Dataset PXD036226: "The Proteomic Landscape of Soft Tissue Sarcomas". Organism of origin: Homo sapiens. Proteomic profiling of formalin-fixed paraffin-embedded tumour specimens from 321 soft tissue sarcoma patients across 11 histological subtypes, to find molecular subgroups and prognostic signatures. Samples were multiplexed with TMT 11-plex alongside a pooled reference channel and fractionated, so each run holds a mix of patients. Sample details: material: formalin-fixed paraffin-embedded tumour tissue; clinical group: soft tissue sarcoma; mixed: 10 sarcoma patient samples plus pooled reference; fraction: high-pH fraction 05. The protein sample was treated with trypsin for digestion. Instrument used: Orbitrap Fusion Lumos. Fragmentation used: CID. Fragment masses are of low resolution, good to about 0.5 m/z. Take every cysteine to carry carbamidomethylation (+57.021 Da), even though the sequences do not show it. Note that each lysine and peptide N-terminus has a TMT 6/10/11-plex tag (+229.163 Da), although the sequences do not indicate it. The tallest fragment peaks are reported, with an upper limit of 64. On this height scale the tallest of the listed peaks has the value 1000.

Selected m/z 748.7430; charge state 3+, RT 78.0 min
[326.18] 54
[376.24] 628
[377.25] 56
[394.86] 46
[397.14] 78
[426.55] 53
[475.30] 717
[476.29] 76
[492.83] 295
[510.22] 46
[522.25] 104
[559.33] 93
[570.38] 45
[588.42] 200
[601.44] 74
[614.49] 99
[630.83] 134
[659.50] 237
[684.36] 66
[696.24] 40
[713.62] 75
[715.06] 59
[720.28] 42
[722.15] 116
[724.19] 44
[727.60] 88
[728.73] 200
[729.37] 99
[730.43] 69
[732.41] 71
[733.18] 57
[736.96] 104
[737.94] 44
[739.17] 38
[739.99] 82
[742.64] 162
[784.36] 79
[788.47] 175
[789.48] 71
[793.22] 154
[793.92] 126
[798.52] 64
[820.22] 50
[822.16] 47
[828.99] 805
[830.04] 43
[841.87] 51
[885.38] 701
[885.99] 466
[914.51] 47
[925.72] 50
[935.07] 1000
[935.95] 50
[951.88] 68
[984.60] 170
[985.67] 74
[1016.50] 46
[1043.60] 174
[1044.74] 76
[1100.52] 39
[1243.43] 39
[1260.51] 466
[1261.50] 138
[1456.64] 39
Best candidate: VQVQDN(+0.98)EGCPVEALVK (0.90)
Chemical formula: C91[13C]8H164N22[15N]2O32S; Matched intensity: 74%; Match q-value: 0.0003; Source protein: Filamin-A (FLNA, P21333)
Peak assignments: 376.24 -> y1+ | 475.30 -> y2+ | 588.42 -> y3+ | 659.50 -> y4+ | 788.47 -> y5+ | 394.86 -> y5++ | 984.60 -> y7+ | 492.83 -> y7++ | 601.44 -> y9++ | 684.36 -> b4+ | 914.51 -> b6+ | 1043.60 -> b7+ | 522.25 -> b7++ | 1100.52 -> b8+ | 1260.51 -> b9+ | 630.83 -> b9++ | 1456.64 -> b11+ | 728.73 -> b11++ | 793.22 -> b12++ | 828.99 -> b13++ | 885.38 -> b14++ | 935.07 -> b15++ | 570.38 -> y3-H2O+ | 784.36 -> b12-H2O++ | 742.64 -> prec-H2O+++ | 377.25 -> y1+ 13C | 476.29 -> y2+ 13C | 789.48 -> y5+ 13C | 985.67 -> y7+ 13C | 1044.74 -> b7+ 13C | 1261.50 -> b9+ 13C